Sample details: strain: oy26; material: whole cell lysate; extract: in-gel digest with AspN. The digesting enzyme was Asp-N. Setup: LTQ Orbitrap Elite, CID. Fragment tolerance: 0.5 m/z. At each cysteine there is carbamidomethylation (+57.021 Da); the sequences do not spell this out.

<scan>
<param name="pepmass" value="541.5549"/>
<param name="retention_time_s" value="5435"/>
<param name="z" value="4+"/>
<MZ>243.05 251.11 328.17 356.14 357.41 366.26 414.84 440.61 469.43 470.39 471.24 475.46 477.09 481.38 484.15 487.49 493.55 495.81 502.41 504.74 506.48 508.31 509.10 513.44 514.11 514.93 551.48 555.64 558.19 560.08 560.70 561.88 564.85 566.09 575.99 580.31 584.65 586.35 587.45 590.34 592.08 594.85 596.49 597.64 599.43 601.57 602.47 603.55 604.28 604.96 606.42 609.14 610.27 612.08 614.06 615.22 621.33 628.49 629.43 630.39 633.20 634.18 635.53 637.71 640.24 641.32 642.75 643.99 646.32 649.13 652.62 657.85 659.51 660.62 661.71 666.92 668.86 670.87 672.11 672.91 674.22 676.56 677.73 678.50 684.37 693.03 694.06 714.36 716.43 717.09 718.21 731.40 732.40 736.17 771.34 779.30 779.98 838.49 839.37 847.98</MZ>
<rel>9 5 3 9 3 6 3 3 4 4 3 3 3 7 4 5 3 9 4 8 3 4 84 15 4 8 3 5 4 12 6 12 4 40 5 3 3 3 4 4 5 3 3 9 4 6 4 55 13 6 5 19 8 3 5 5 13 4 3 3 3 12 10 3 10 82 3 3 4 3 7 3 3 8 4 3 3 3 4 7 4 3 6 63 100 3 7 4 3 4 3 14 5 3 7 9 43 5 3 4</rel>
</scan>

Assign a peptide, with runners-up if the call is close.
[Acetyl]-AELLHPNKVEMKPFLKNL [near certain]

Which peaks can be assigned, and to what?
{"y6": 731.40, "y8^2+": 495.81, "y13^2+": 779.30, "y14^3+": 566.09, "y15^3+": 603.55, "y16^3+": 641.32, "y17^3+": 684.37, "b2": 243.05, "b3": 356.14, "b16^3+": 640.24, "y6 isotope": 732.40}

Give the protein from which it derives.
tRNA (guanine(37)-N(1))-methyltransferase (trm5, Q8TFG7), residues 2 to 19.

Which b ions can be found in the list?
b2, b3 and b16.